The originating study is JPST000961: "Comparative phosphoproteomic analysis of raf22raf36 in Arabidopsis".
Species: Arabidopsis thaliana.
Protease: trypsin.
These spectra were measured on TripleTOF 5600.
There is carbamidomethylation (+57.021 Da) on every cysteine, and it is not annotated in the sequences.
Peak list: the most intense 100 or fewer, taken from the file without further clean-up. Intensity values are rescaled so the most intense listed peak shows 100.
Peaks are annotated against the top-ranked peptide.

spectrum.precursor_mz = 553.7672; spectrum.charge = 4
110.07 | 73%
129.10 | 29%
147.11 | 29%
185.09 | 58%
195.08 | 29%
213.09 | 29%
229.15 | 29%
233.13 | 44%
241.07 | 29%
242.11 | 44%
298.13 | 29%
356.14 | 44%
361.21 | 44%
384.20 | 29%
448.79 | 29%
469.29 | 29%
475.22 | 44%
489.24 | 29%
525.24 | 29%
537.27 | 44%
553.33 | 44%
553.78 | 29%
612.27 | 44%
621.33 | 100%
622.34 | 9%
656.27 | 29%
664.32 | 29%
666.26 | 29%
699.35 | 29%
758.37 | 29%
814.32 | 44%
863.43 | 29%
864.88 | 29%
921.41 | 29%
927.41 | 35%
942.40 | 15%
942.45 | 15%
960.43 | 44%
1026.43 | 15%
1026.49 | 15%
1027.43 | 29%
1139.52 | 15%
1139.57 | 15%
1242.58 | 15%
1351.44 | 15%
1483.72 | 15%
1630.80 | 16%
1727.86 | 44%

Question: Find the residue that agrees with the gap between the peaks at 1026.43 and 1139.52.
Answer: Delta = 113.09; match: leucine or isoleucine (L/I) (residue mass 113.08).

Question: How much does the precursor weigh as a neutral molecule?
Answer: Taking the proton mass 1.00728 off the m/z and then multiplying by 4 gives 2211.040 Da.

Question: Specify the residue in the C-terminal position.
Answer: Residue: lysine (K).

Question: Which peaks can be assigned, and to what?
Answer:
ion	m/z
y1 +K	147.11
y3 +VD	361.21
y5 +PY	621.33
y6 +H	758.37
y8 +SD	960.43
y9++ +L	537.27
y14	1630.80
y15 +P	1727.86
b2 +DP	213.09
b10	1026.43
b11 +L	1139.52
y1-H2O	129.10
y8-H2O	942.45
y13-H2O	1483.72
b2-H2O	195.08
a2	185.09
a3	242.11
PYVD internal	475.22
H immonium	110.07
y5 M+1	622.34

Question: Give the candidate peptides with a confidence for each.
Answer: DPGSKPEEEGLLSDHPYVDK
Confidence in the match: high

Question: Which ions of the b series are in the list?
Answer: b2, b10 and b11.